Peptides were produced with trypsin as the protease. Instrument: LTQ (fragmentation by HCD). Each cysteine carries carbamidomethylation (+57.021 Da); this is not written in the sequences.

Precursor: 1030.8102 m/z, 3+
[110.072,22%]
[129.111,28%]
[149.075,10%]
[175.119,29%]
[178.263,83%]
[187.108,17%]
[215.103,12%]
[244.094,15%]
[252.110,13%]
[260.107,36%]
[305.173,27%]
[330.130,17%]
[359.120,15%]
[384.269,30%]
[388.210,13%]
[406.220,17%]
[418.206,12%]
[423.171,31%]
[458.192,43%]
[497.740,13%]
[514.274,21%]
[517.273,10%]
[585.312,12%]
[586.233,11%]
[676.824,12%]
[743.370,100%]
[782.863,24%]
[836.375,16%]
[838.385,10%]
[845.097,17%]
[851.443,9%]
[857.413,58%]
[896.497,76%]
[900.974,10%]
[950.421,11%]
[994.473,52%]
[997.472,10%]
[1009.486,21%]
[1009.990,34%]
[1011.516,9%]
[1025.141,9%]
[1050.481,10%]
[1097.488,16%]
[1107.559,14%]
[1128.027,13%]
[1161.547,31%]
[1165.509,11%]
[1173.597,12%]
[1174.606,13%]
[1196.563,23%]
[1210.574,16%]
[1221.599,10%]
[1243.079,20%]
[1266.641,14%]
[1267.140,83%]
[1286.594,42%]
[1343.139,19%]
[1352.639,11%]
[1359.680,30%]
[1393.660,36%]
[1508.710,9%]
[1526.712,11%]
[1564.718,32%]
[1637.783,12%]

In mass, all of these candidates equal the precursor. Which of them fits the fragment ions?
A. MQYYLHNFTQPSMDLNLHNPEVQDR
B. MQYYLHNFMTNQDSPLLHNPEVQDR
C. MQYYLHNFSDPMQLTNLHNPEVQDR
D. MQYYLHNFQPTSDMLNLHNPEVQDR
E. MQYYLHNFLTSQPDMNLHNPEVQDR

E
A count of matched b and y ions gives 18 for A, 17 for B, 18 for C, 18 for D and 24 for E.

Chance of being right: 0.99
Fragment assignments:
110.072 → immonium H
175.119 → y1
244.094 → int. QD
252.110 → int. HN
260.107 → b2
418.206 → y3
423.171 → b3
497.740 → y8(2+)
517.273 → y4
586.233 → b4
676.824 → y11(2+)
743.370 → y6
782.863 → y13(2+)
836.375 → b6
838.385 → y14-NH3(2+)
857.413 → y7
950.421 → b7
994.473 → y8
997.472 → y17(2+)
1025.141 → prec-NH3(3+)
1097.488 → b8
1107.559 → y9
1128.027 → y19(2+)
1196.563 → y20(2+)
1210.574 → b9
1221.599 → y10
1352.639 → y11
1508.710 → b12-H2O
1526.712 → b12
1564.718 → y13